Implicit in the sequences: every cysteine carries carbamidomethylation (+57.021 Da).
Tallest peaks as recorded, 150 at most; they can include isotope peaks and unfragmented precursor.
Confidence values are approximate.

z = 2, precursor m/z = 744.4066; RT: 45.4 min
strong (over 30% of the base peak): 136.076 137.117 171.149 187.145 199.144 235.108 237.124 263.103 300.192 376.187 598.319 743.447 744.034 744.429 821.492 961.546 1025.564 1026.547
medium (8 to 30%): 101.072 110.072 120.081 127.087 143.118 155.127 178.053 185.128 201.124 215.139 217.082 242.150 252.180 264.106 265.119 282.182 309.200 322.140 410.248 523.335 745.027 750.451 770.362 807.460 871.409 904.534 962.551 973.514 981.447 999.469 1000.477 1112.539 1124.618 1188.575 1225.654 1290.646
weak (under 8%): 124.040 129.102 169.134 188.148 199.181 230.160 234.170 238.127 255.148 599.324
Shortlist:
1. VVTYGM[Oxidation]ANLLTGPK[Label:13C(6)15N(2)] (99%)
Modified residues: oxidation on M6 and a heavy SILAC label on K14 | Error: +2.8 ppm | Cleavages seen: 10 of 13 | Protein match: Synaptic vesicle membrane protein VAT-1 homolog (VAT1, Q99536) | Residues: 282-295
Peak identities: y1 +K[Label:13C(6)15N(2)] = 155.127, y2 +P = 252.180, y3 +G = 309.200, y4 +T = 410.248, y5 +L = 523.335, y7 +NL = 750.451, y8 +A = 821.492, y10 +GM[Oxidation] = 1025.564, b2 +VV = 199.144, b3 +T = 300.192, y1-18 = 137.117, y2-18 = 234.170, y9-64 = 904.534, y11-64 = 1124.618, b3-18 = 282.182, a2 = 171.149, TYG internal = 322.140, Y immonium = 136.076

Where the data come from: Recorded for this sample: organism: Homo sapiens; hepatitis C virus; strain: Huh7.5; material: cell lysate streptavidin pull-down; extract: biotinylated proteins, streptavidin enrichment, in-gel trypsin digest. Digestion protease: trypsin. The spectra come from Q Exactive, and fragmentation was by HCD.